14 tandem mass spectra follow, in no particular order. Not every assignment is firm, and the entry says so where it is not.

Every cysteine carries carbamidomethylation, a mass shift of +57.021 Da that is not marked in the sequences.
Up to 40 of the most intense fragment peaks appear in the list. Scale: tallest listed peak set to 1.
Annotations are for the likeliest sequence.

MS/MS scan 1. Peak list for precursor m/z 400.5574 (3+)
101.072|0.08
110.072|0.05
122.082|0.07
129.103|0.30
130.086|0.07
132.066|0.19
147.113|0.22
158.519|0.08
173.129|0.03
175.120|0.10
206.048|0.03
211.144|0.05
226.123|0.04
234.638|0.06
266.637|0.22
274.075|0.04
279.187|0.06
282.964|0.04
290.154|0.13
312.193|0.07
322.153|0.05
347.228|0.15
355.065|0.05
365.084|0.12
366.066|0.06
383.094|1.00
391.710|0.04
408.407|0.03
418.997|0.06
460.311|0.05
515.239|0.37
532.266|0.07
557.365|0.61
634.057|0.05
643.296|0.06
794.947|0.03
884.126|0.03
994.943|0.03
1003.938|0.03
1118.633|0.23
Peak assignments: 101.072: Imm-Q | 129.103: y1-H2O | 130.086: y1-NH3 | 147.113: y1 | 279.187: y5++ | 312.193: int(PLT) | 322.153: b5++ | 347.228: y3 | 460.311: y4 | 515.239: b4 | 557.365: y5 | 643.296: b5
Suggested sequence: M[+15.9949]RPNQPLTVK - 99%

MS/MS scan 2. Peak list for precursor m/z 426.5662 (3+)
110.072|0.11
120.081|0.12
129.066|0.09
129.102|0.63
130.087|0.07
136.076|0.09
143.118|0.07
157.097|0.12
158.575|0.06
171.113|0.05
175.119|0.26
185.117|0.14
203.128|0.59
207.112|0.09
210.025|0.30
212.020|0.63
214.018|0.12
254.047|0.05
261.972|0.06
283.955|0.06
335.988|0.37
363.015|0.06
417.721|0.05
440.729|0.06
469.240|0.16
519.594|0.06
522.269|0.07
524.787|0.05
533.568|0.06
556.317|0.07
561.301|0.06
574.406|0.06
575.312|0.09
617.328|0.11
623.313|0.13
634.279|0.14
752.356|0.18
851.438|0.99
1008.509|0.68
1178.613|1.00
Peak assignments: 129.066: int(AG) | 129.102: a2 | 136.076: Imm-Y | 143.118: int(GL-CO) | 157.097: b2 | 171.113: int(GL) | 175.119: y1 | 440.729: y7++ | 469.240: y8++ | 522.269: y4 | 561.301: y10++ | 623.313: y5 | 752.356: y6 | 1008.509: y9 | 1178.613: y11
Suggested sequence: VGLAGKETSYPR - 99%

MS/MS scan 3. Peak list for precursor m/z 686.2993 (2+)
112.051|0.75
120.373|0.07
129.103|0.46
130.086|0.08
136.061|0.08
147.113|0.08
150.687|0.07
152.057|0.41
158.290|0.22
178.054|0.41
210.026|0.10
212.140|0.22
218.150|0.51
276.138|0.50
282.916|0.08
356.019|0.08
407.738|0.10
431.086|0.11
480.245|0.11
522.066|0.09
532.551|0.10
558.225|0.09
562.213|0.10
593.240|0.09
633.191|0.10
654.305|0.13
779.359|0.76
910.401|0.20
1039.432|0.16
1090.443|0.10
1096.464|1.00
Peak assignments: 129.103: y1-H2O | 130.086: y1-NH3 | 147.113: y1 | 212.140: b2-CH4SO | 218.150: y2 | 276.138: b2 | 480.245: y4 | 562.213: int(PSDFD) | 593.240: b5 | 654.305: precursor-CH4SO++ | 779.359: y7 | 910.401: y8 | 1039.432: b9 | 1096.464: y10
Suggested sequence: M[+15.9949]KGEMPSDFDAK - 99%

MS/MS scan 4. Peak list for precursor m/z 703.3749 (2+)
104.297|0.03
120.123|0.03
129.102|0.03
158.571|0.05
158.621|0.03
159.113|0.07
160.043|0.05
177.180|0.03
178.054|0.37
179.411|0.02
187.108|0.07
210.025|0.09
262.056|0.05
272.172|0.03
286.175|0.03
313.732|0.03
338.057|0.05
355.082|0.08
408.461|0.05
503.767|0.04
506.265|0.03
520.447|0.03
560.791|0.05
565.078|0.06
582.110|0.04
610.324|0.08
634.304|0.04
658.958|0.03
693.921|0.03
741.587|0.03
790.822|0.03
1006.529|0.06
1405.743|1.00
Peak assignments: 159.113: a2 | 187.108: b2 | 286.175: b3 | 503.767: y8++ | 560.791: y9++ | 610.324: y10++ | 1006.529: y8 | 1405.743: precursor
Suggested sequence: SVVNPQFKETTR - 90%

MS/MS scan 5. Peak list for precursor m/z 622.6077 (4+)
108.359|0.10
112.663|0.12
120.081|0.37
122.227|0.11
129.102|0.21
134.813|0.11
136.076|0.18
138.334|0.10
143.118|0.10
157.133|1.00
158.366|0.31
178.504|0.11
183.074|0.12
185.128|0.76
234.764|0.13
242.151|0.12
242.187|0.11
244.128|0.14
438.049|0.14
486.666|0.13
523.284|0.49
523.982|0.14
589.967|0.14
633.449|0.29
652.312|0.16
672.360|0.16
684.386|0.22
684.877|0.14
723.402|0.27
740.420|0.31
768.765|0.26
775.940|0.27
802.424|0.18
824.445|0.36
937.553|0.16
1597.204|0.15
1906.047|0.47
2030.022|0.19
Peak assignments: 129.102: y1-H2O | 136.076: Imm-Y | 157.133: a2 | 185.128: b2 | 242.151: b3 | 523.284: y5 | 723.402: y7 | 740.420: b14++ | 775.940: b15++ | 824.445: y8 | 1906.047: y18
Suggested sequence: IAGINIPDHKHAVIALTSIYGVGK - 90%

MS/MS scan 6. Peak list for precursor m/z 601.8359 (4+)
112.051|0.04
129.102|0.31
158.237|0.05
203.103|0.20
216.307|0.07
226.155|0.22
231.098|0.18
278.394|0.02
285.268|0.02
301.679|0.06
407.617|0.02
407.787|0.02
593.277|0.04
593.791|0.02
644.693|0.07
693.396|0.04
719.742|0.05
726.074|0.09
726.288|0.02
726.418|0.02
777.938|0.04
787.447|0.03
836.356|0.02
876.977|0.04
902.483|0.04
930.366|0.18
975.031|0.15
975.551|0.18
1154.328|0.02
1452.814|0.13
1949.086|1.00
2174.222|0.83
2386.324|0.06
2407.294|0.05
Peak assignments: 129.102: y1-H2O | 203.103: a2 | 226.155: int(PK) | 231.098: b2 | 301.679: y6++ | 726.418: y8-H2O | 876.977: y17++ | 975.031: y19++ | 1452.814: y14 | 1949.086: y19 | 2174.222: y21
Suggested sequence: TEPKPVAQTPKRTEPAAPVASTK - 60%

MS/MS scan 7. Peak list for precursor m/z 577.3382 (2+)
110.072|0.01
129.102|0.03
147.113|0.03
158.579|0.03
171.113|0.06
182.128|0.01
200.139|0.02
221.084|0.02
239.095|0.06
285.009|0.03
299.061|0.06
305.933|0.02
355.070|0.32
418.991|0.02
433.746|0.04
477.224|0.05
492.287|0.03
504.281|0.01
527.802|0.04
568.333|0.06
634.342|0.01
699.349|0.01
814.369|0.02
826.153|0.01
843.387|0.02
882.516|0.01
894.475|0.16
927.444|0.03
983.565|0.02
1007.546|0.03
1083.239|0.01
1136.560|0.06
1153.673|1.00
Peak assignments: 110.072: Imm-H | 129.102: y1-H2O | 147.113: y1 | 171.113: b2 | 492.287: y8++ | 504.281: b9++ | 527.802: y9++ | 568.333: precursor-H2O++ | 882.516: y7 | 894.475: b8 | 983.565: y8 | 1007.546: b9 | 1153.673: precursor
Suggested sequence: VATSLREHIK - 99%

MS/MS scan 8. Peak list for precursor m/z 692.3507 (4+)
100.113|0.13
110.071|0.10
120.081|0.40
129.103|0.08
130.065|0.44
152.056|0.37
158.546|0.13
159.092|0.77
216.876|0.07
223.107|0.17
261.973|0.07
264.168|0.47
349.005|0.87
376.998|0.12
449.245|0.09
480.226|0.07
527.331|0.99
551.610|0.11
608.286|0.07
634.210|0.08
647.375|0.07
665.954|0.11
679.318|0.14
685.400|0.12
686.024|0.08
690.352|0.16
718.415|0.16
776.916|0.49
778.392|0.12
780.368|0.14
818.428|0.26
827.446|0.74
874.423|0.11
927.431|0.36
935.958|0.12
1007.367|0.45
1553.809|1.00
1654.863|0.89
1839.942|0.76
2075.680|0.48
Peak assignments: 110.071: Imm-H | 120.081: Imm-F | 159.092: Imm-W | 264.168: y5++ | 449.245: y9++ | 480.226: b5 | 527.331: y5 | 608.286: b6 | 679.318: b7 | 685.400: y7 | 776.916: y15++ | 780.368: b8 | 818.428: y16-H2O++ | 827.446: y16++ | 927.431: b9 | 1839.942: y17
Suggested sequence: GGHVEQATFWTGLRPMTPDGTPVVGR - 90%

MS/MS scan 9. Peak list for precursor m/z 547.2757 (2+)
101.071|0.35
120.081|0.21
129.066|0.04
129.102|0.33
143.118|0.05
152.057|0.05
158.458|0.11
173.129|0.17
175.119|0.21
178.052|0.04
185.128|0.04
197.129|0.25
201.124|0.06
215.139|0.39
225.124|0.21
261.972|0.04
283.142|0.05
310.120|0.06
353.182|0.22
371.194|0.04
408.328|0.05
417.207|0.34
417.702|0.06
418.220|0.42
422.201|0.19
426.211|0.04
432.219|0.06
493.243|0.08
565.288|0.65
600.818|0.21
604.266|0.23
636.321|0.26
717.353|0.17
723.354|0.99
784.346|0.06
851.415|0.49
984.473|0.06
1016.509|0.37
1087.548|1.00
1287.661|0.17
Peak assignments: 101.071: Imm-Q | 120.081: Imm-F | 175.119: y1 | 215.139: a2 | 225.124: b2-H2O | 353.182: b3-H2O | 371.194: b3 | 417.207: y7-H2O++ | 417.702: y7-NH3++ | 418.220: y3 | 426.211: y7++ | 565.288: y4 | 636.321: y5 | 723.354: y6 | 851.415: y7
Suggested sequence: ELQSAFGWR - 99%

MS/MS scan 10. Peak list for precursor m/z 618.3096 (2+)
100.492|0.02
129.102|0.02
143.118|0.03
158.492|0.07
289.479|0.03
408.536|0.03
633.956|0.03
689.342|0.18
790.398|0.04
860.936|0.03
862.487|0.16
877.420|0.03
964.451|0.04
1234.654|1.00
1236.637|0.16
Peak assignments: 129.102: y1-H2O | 143.118: a2 | 689.342: y7 | 790.398: y8 | 877.420: y9 | 964.451: y10
Suggested sequence: GLTSSTPTGDATK - 90%

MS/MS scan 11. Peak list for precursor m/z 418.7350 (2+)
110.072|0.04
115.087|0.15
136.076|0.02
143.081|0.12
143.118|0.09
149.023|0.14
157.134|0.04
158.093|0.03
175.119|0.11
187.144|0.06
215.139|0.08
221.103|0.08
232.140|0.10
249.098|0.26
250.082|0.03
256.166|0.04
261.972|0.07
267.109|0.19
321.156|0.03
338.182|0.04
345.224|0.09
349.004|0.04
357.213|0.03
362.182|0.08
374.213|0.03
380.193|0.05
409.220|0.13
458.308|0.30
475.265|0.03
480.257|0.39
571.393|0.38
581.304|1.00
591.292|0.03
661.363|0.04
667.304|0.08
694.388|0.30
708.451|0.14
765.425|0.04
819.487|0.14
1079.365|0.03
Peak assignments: 115.087: a2 | 136.076: Imm-Y | 143.081: b2 | 158.093: y1-NH3 | 175.119: y1 | 187.144: int(IT-CO) | 215.139: int(IT) | 256.166: b3 | 321.156: y2-NH3 | 338.182: y2 | 357.213: b4 | 374.213: y7-H2O++ | 409.220: y3 | 480.257: y4 | 581.304: y5 | 694.388: y6 | 765.425: y7
Suggested sequence: AAITAAYR - 99%

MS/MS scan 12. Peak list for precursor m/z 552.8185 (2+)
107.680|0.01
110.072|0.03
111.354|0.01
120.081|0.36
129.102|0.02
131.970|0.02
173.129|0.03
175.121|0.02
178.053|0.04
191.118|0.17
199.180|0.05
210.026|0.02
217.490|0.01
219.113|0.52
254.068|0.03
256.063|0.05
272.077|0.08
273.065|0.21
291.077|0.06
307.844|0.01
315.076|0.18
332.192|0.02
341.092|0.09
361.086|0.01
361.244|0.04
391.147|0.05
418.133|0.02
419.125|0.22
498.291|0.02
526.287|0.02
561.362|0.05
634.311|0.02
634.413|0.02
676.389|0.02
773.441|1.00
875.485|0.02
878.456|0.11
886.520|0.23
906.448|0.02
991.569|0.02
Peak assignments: 120.081: Imm-F | 129.102: y1-H2O | 191.118: a2 | 219.113: b2 | 332.192: b3 | 361.244: y3 | 526.287: int(PDSIL) | 561.362: y5 | 676.389: y6 | 773.441: y7 | 886.520: y8
Suggested sequence: FALPDSILTK - 99%

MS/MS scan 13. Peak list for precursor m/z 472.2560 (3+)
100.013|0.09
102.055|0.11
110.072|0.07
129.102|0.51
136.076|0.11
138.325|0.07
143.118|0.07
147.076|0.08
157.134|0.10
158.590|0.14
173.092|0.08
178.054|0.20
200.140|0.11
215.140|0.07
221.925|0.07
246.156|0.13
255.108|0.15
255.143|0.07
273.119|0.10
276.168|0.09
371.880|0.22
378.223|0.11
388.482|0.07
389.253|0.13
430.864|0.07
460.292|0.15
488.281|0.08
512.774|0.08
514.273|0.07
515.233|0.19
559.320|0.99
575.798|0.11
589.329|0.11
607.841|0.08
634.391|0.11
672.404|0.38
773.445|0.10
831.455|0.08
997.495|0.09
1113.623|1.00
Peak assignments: 102.055: a1 | 173.092: a2 | 276.168: y2 | 371.880: y10+++ | 389.253: y3 | 460.292: y4 | 589.329: y5 | 607.841: y11++ | 831.455: y7 | 1113.623: y10
Suggested sequence: EATPGKEIEAITR - 99%

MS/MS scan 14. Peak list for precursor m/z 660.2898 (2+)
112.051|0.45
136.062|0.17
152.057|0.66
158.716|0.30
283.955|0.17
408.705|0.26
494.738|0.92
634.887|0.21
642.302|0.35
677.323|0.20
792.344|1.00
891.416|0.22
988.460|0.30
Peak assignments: 494.738: y9++ | 677.323: y6 | 792.344: y7 | 891.416: y8 | 988.460: y9
Suggested sequence: ESDPVDTNAESR - 90%

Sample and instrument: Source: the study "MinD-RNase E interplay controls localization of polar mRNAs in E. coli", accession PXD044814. In terms of species, the sample is from Escherichia coli. The protein sample was treated with trypsin for digestion. These spectra were measured on Q Exactive Plus. Fragment peaks have been charge-reduced to 1+ wherever their charge could be determined.